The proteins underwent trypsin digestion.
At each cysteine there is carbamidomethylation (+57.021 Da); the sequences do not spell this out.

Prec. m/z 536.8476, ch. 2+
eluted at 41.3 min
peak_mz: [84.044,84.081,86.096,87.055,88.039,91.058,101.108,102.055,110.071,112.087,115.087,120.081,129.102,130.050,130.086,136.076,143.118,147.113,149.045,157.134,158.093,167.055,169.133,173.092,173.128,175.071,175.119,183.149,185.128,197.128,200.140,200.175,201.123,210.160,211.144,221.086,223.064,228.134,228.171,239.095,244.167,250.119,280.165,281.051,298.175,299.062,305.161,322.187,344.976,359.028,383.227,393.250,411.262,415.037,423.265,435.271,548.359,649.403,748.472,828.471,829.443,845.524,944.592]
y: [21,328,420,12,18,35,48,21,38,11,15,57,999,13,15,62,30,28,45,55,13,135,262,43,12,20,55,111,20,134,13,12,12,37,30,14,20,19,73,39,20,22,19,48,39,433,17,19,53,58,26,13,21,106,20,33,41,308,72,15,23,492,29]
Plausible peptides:
  KVPVTILFR - 99%
Monoisotopic mass: 1071.6805 Da | Precursor error: +0.2 ppm | Explained intensity: 42% | Precursor neutral mass: 1071.681 Da
Fragment matches:
imm. K-NH3 84.081
imm. L/I 86.096
a1 101.108
imm. R-NH3 112.087
imm. F 120.081
y1-NH3 158.093
y1 175.119
a2 200.175
b2-H2O 210.160
b2-NH3 211.144
b2 228.171
int. PVT-H2O 280.165
int. PVT 298.175
y2-NH3 305.161
y2 322.187
int. PVTI 411.262
y7(2+) 423.265
y3 435.271
y4 548.359
y5 649.403
y6 748.472
y7 845.524
y8 944.592